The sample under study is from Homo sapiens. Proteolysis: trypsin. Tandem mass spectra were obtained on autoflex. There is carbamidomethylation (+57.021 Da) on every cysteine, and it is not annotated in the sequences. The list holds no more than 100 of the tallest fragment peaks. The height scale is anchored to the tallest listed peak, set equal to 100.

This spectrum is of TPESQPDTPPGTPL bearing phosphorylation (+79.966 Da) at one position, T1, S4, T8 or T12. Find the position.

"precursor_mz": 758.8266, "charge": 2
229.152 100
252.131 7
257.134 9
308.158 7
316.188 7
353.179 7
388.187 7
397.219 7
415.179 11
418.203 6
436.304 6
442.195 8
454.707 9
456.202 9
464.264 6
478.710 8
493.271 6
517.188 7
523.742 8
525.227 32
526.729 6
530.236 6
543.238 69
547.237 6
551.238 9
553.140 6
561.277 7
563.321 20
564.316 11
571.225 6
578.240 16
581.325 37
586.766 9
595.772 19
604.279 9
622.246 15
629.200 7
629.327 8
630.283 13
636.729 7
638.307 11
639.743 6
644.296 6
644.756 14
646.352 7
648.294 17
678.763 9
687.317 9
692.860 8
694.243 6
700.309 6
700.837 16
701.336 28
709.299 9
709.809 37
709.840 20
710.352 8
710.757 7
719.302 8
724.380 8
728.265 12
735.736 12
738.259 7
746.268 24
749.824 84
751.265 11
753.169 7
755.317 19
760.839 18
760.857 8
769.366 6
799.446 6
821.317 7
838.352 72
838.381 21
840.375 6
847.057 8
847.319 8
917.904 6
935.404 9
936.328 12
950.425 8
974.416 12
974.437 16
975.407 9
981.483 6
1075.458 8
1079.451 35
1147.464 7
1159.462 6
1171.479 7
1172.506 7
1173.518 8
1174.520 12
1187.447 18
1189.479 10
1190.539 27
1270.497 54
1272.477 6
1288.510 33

With the modification at T8, the peptide reads TPESQPDT[Phospho]PPGTPL. Placement on T8 fits b5+ at 543.238, b7+ at 755.317 and y9+ at 974.416; placement on S4 does not. With the modification on T8 there is a fit to y6+ at 581.325, b8+ at 936.328 and b11+ at 1187.447; with it on T12 there is not. The modification must be on T8, not on T1, to fit b5+ at 543.238, b7+ at 755.317 and y9+ at 974.416.

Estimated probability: 0.98
Explained peaks:
y2+ 229.152
y6+ 581.325
y9+ 974.416
b4+ 415.179
b5+ 543.238
b7+ 755.317
b8+ 936.328
b11+ 1187.447
b12+ 1288.510
y6-H2O+ 563.321
y11-H2O+ 1171.479
b5-H2O+ 525.227
b8-H3PO4+ 838.352
b9-H3PO4+ 935.404
b12-H3PO4+ 1190.539
b12-H2O+ 1270.497
a11+ 1159.462
p-H3PO4++ 709.840
p-H2O++ 749.824
PPG internal 252.131
PPGT internal 353.179